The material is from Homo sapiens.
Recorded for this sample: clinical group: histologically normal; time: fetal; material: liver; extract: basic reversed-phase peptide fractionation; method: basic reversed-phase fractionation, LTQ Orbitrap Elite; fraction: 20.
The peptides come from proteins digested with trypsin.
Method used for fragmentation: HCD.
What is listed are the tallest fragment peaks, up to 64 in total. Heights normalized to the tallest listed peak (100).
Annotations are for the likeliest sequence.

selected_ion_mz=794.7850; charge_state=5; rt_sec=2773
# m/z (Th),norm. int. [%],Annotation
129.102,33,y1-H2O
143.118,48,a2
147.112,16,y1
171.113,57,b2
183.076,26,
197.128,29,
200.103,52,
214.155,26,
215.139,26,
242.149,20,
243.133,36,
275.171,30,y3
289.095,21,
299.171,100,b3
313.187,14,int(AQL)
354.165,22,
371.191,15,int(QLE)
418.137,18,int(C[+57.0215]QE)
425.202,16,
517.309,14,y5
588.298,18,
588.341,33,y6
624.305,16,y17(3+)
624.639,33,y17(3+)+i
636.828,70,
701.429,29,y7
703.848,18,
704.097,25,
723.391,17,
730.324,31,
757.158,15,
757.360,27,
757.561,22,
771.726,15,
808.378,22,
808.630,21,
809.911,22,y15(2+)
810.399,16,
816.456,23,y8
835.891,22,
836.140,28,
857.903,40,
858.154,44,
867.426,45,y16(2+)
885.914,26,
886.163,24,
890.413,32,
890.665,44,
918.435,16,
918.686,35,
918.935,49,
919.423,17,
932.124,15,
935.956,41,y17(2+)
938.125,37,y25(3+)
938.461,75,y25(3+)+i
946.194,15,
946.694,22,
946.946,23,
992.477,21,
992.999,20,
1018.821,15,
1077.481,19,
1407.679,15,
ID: VAQLEAQC[+57.0215]QEPC[+57.0215]KDTVQIHDITGKDC[+57.0215]QDIANKGAK with an M+1 precursor (confidence 0.85); else other (confidence 0.15)
PTMs: carbamidomethylation on C8, carbamidomethylation on C12 and carbamidomethylation on C26
Calculated monoisotopic mass: 3967.8826 Da
Organism: Homo sapiens
Order not fixed by the main ion series: V1-A2, L4-E10, P11-I18, I21-Q27, N31-K32, G33-A34